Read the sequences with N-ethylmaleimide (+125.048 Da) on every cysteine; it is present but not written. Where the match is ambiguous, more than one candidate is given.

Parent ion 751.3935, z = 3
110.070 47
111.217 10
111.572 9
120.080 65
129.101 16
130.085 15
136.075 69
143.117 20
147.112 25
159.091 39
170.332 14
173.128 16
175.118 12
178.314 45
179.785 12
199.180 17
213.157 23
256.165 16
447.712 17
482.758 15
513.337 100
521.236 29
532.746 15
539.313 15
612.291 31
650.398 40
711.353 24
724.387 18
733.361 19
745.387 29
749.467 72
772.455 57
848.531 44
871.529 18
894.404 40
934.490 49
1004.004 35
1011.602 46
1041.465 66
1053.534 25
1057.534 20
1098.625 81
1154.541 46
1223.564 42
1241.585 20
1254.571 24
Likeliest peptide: IAAEHAGDEFLSYVVHPGLVK
Conf.: 99%
Chemical formula: C104H158N26O30; Error: -2.2 ppm; Share of listed intensity explained: 69%; Bonds covered: 12 of 20; Source protein: Aflatoxin biosynthesis ketoreductase nor-1 (FGENESH: predicted gene_1.47, A0A0K3CAK8); Organism: Rhodotorula toruloides; Observed mass: 2251.159 Da; Stretches of unproven order: I1-A3, H5-E9, P17-L19
Ions assigned: 513.337 is y5 | 1098.625 is y10 | 749.467 is y7 | 136.075 is imm Y | 1041.465 is b10 | 120.080 is imm F | 934.490 is y17^2 | 110.070 is imm H | 1154.541 is b11 | 1011.602 is y9 | 848.531 is y8 | 1223.564 is b12-H2O | 650.398 is y6 | 894.404 is b9 | 1004.004 is b19^2 | 612.291 is b12-H2O^2 | 745.387 is p-H2O^3 | 521.236 is b10^2 | 1053.534 is b20^2 | 147.112 is y1 | 1241.585 is b12 | 256.165 is b3 | 129.101 is y1-H2O | 130.085 is y1-NH3

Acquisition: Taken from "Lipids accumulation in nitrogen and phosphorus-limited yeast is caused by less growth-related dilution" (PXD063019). Organisms in this study: Yarrowia lipolytica and Rhodotorula toruloides. Conditions of this sample: strain: IFO0880; material: cells; method: label-free data-dependent acquisition, Orbitrap Fusion Lumos. Protease for the digest: trypsin. Acquired with HCD fragmentation.